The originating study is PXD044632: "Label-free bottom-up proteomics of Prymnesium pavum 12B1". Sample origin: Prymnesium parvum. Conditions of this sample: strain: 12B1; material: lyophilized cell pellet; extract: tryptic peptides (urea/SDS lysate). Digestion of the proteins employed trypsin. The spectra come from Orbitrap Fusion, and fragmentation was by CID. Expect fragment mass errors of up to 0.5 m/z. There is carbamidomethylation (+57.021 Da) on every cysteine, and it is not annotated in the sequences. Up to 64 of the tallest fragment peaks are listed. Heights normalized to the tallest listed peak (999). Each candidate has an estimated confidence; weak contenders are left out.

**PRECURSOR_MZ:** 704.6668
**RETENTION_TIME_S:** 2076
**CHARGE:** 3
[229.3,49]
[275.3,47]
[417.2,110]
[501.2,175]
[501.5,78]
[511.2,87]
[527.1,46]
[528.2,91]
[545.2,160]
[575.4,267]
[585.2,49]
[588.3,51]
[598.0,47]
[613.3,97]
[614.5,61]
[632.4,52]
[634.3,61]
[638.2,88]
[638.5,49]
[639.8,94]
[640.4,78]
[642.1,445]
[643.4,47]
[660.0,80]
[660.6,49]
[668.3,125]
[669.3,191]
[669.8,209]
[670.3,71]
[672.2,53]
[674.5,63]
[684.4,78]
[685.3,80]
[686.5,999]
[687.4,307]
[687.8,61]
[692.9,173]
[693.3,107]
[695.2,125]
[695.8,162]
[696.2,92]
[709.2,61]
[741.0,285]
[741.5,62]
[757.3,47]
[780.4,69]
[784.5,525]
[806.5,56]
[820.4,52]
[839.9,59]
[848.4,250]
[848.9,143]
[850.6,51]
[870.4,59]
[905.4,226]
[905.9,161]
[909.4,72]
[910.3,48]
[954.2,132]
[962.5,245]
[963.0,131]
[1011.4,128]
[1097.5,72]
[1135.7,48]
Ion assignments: 417.2 b4 | 501.2 y5 | 527.1 b5-H2O | 528.2 b5-NH3 | 545.2 b5 | 613.3 y13^2 | 632.4 b6 | 638.2 y6 | 642.1 y20^3 | 669.8 y14^2 | 685.3 b7-H2O | 693.3 b15-H2O^2 | 709.2 y7 | 741.0 y16^2 | 757.3 b8-NH3 | 780.4 y8 | 784.5 y17^2 | 806.5 b17^2 | 848.4 y18^2 | 870.4 b9-NH3 | 905.4 y19^2 | 962.5 y20^2
Peptide candidates:
1. TSNNQSAALSTEGAAAHPEAGK | 99%
Formula: C85H138N28O35
Calculated mass: 2110.9879 Da
Mass error: -4.4 ppm
Intensity explained: 42%
Bonds covered: 11 of 21
From protein: Uncharacterized protein (AB1Y20_015009, A0AB34K048)
Organism: Prymnesium parvum
Precursor neutral mass: 2110.979 Da
Residues whose order the peaks leave open: T1-S2, S10-A14, P18-K22